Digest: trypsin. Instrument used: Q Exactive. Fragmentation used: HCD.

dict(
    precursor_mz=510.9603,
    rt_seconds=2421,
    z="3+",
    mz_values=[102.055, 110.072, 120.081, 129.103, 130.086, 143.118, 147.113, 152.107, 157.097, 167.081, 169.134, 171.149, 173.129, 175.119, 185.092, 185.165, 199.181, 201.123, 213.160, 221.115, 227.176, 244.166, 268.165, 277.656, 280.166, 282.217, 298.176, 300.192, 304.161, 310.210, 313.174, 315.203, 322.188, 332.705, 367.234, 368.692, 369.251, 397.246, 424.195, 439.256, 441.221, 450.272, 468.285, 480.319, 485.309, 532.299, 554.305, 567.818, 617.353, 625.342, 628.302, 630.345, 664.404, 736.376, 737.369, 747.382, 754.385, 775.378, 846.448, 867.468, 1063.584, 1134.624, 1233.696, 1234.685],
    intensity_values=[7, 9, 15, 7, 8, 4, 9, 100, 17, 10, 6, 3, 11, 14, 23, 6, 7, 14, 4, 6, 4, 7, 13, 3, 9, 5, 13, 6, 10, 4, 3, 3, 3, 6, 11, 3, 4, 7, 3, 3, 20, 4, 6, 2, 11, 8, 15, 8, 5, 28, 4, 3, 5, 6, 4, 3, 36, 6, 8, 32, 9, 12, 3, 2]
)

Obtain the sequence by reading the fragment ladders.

The precursor is at m/z 510.9603, its charge is 3+, and its neutral mass is 1529.859 Da.

Take water plus a proton (19.018) as the start and read the y series from the C-terminus:
y1 175.119: +156.101 = R
y2 304.161: +129.042 = E
y3 441.221: +137.060 = H
y4 554.305: +113.084 = L/I
y5 625.342: +71.037 = A
y6 754.385: +129.043 = E
y7 867.468: +113.083 = L/I
y? 1063.584: +196.116 = perhaps P + V (order unknown)
y? 1134.624: +71.040 = A
y? 1233.696: +99.072 = V
The whole peptide (MH+) lies 297.17 above the last y ion, matching residues left unassigned

b ladder, starting at 1.007 for a proton, read from the N-terminus:
b2 185.092: +184.085 = perhaps P + S (order unknown)
b3 298.176: +113.084 = L/I
b4 397.246: +99.070 = V
b5 468.285: +71.039 = A
b? 664.404: +196.119 = perhaps P + V (order unknown)

Together the steps give <184.085>LVA<196.119>LEALHER, with each open stretch written as its mass. Each L may be isoleucine.

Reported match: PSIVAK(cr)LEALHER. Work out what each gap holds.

PS accounts for the 184.085 gap (calc. 184.085).
K(cr) accounts for the 196.119 gap (calc. 196.121).
Calculated mass 1529.857 Da; observed 1529.859 Da.

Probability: 0.90
Identified fragments: {"y6": 754.385, "y7": 867.468, "y5": 625.342, "b2": 185.092, "y3": 441.221, "a2": 157.097, "y4": 554.305, "y1": 175.119, "internal SI": 201.123, "internal AK(cr)": 268.165, "b3": 298.176, "y9": 1134.624, "internal VAK(cr)": 367.234, "internal SI-CO": 173.129, "b2-H2O": 167.081, "y2": 304.161, "b3-H2O": 280.166, "immonium H": 110.072, "y8": 1063.584, "y9 2+": 567.818, "y8 2+": 532.299, "immonium E": 102.055, "b4": 397.246, "b5": 468.285, "internal IV-CO": 185.165, "y6-H2O": 736.376, "y3 2+": 221.115, "internal SIV": 300.192, "b6 2+": 332.705, "b6": 664.404, "internal K(cr)L-CO": 282.217, "y10 2+": 617.353, "b5-H2O": 450.272, "internal IV": 213.160, "internal K(cr)L": 310.210, "a4": 369.251, "y10": 1233.696, "y4 2+": 277.656, "y6-H2O 2+": 368.692, "y3-NH3": 424.195, "internal ALH": 322.188, "y5 2+": 313.174, "internal K(cr)LE": 439.256, "internal IVAK(cr)": 480.319}